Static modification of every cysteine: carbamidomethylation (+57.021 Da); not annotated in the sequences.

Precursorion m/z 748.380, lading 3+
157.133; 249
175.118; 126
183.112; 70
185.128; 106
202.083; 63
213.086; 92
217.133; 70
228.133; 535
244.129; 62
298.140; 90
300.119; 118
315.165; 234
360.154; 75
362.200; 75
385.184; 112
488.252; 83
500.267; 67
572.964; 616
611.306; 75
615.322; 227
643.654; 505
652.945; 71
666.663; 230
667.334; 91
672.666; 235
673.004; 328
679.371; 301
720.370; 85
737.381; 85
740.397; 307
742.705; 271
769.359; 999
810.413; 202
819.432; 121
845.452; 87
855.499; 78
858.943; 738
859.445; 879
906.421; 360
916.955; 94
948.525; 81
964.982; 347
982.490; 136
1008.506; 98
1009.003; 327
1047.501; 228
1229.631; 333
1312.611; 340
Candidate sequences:
#1 LNSPDPFDKPLIHPNYYGR, probability 99%
Elemental formula: C104H151N27O29 | Bond coverage: 9 of 18 | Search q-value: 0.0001 | Precursor neutral mass: 2242.118 Da
Peaks accounted for:
157.133; 249 [none]
175.118; 126 [y1]
183.112; 70 [none]
185.128; 106 [none]
202.083; 63 [NS internal]
213.086; 92 [PD internal]
217.133; 70 [none]
228.133; 535 [b2]
244.129; 62 [DK internal]
298.140; 90 [b3-NH3]
300.119; 118 [SPD internal]
315.165; 234 [b3]
360.154; 75 [DPF internal]
362.200; 75 [none]
385.184; 112 [y6++]
488.252; 83 [PFDK internal]
500.267; 67 [none]
572.964; 616 [none]
611.306; 75 [none]
615.322; 227 [y10++]
643.654; 505 [y16+++]
652.945; 71 [none]
666.663; 230 [none]
667.334; 91 [none]
672.666; 235 [y17+++]
673.004; 328 [y17+++ isotope]
679.371; 301 [y11++]
720.370; 85 [none]
737.381; 85 [none]
740.397; 307 [none]
742.705; 271 [precursor-NH3+++]
769.359; 999 [y6]
810.413; 202 [y13++]
819.432; 121 [none]
845.452; 87 [none]
855.499; 78 [none]
858.943; 738 [y14++]
859.445; 879 [y14++ isotope]
906.421; 360 [y7]
916.955; 94 [none]
948.525; 81 [none]
964.982; 347 [y16++]
982.490; 136 [none]
1008.506; 98 [y17++]
1009.003; 327 [none]
1047.501; 228 [none]
1229.631; 333 [y10]
1312.611; 340 [none]

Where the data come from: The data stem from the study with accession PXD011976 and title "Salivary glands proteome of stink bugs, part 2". Sample origin: Nezara viridula. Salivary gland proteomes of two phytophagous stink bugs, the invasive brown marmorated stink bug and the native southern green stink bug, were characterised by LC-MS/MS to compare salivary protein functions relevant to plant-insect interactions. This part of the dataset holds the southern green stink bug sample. Sample conditions: material: salivary glands; sex and stage: mature female; extract: soluble protein extract, trypsin digest. Proteolysis was carried out with trypsin. Data acquired on Q Exactive Plus.